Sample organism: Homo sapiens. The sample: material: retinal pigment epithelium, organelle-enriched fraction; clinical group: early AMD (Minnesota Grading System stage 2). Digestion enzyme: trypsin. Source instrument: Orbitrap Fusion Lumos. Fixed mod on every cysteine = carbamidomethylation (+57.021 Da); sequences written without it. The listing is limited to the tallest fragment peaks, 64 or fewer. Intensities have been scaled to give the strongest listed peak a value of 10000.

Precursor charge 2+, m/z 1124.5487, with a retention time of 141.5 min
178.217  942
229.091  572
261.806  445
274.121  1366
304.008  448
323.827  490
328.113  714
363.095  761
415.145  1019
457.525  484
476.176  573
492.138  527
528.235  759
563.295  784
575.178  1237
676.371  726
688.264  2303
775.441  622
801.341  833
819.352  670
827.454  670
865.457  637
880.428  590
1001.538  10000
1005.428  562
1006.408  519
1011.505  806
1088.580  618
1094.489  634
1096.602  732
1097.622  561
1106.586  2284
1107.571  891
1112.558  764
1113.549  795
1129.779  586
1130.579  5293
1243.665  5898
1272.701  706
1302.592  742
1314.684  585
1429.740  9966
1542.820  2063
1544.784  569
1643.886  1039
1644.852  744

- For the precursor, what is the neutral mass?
  In daltons, 2247.083, from (m/z − 1.00728) × 2.

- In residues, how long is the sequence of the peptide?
  Its length is 19 residues.

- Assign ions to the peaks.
  563.295  y5
676.371  y6
775.441  y7
1001.538  y9
1130.579  y10
1243.665  y11
1429.740  y12
1542.820  y13
1643.886  y14
274.121  b2
476.176  b4
819.352  b7
1005.428  b8
1112.558  y10-H2O
1113.549  y10-NH3
688.264  b6-H2O
801.341  b7-H2O
363.095  internal CSD
492.138  internal CSDE

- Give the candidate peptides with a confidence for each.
  LCSDETIWLEPEVLFSGPR
Posterior probability: 99%

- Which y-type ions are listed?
  y5, y6, y7, y9, y10, y11, y12, y13 and y14.

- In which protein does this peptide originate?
  Retinoid isomerohydrolase (RPE65, Q16518), residues 395 to 413.

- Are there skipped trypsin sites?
  No missed sites.